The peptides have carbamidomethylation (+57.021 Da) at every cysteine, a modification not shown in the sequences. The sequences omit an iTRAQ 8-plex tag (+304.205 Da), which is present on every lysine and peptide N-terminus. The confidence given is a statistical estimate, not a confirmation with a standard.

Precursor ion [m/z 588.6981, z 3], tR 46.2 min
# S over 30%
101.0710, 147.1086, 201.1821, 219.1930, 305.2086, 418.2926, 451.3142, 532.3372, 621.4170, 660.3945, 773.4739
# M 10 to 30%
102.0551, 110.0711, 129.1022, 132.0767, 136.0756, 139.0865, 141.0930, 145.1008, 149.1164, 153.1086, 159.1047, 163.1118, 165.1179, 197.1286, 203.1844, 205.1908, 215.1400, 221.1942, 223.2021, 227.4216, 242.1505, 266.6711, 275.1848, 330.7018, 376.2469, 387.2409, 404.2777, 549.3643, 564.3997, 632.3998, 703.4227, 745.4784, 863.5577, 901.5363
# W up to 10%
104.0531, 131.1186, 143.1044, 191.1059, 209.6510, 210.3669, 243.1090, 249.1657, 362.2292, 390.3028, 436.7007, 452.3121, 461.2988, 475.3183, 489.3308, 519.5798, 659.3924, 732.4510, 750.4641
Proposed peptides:
1. LNQLQLEGLK, very high
Modifications: only the fixed ones
Elemental formula: C65[13C]14H138N20[15N]2O22
Error: -2.4 ppm
Intensity explained: 45%
Bond coverage: 9 of 9
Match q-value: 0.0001
Neutral mass: 1763.072 Da
Stretches of unproven order: none
Ions assigned:
451.3142,y1
564.3997,y2
621.4170,y3
750.4641,y4
863.5577,y5
418.2926,b1
532.3372,b2
660.3945,b3
773.4739,b4
901.5363,b5
732.4510,y4-H2O
390.3028,a1
632.3998,a3
745.4784,a4
101.0710,imm. Q
102.0551,imm. E
305.2086,cleaved tag

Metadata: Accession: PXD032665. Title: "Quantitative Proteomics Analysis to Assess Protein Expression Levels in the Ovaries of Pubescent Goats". The sample was prepared from Capra hircus. Protein cleavage by trypsin. Acquired on Q Exactive HF.